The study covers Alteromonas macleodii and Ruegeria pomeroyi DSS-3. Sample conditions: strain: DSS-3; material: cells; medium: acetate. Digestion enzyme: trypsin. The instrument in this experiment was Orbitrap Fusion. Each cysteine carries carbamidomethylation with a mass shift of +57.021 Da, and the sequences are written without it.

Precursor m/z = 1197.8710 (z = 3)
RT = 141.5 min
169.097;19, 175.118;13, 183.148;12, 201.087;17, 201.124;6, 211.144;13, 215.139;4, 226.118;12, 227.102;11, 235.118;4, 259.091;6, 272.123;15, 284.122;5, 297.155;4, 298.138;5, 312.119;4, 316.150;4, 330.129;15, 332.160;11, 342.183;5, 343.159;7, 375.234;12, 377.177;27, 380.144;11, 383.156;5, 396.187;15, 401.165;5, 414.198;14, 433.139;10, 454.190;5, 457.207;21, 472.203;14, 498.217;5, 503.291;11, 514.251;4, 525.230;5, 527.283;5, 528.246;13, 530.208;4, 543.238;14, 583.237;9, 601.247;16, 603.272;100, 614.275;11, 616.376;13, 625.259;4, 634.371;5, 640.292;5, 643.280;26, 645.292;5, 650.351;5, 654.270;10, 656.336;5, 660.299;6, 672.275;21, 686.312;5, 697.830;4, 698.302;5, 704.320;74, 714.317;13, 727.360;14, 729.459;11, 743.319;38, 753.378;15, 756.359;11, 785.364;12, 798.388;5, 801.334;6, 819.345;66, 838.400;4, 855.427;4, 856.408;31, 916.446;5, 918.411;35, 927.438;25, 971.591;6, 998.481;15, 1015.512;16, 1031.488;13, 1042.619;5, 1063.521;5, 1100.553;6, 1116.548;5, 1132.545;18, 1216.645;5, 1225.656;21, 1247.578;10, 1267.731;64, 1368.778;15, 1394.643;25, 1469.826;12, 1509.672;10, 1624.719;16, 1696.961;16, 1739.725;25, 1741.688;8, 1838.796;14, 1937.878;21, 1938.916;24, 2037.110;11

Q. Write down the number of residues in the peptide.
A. 34 residues in total.

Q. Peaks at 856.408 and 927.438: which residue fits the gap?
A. gap=71.030; residue=alanine (A); residue mass=71.037

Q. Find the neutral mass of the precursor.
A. That works out to 3590.591 Da: (m/z − 1.00728) × 3.

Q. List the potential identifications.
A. {"EEAEAAAALAAPIMDADIVDDDFDTLVDTPESRD": "90%", "EEAAEAAALAAPIMDADIVDDDFDTLVDTPESRD": "5%"}
The order of two neighbouring residues is in doubt.

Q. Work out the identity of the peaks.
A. y_3 377.177 | y_5 603.272 | y_6 704.320 | y_7 819.345 | y_8 918.411 | y_9 1031.488 | y_10 1132.545 | y_11 1247.578 | y_12 1394.643 | y_12^2 697.830 | y_13 1509.672 | y_14 1624.719 | y_15 1739.725 | y_16 1838.796 | b_2 259.091 | b_3 330.129 | b_5 530.208 | b_6 601.247 | b_7 672.275 | b_8 743.319 | b_9 856.408 | b_10 927.438 | b_11 998.481 | y_6-H2O 686.312 | y_7-H2O 801.334 | y_7-H2O^2 401.165 | b_3-H2O 312.119 | b_6-H2O 583.237 | b_7-H2O 654.270 | b_9-H2O 838.400 | internal-AP 169.097 | internal-PI-CO 183.148 | internal-EA 201.087 | internal-PI 211.144 | internal-TL 215.139 | internal-PE 227.102 | internal-AEA 272.123 | internal-VDT-H2O 298.138 | internal-VDT 316.150 | internal-PIM 342.183 | internal-AEAA 343.159 | internal-MDAD 433.139 | internal-PIMD 457.207 | internal-PIMDA 528.246

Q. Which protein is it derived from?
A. DNA-directed RNA polymerase subunit beta' (rpoC, Q5LMQ6, Ruegeria pomeroyi), residues 1380 to 1413.

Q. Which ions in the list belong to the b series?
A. b2, b3, b5, b6, b7, b8, b9, b10 and b11.

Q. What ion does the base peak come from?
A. Identity of m/z 603.272: y_5 - the last 5 residues (PESRD), charge 1+.

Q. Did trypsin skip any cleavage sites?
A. Missed sites: 1, after R33.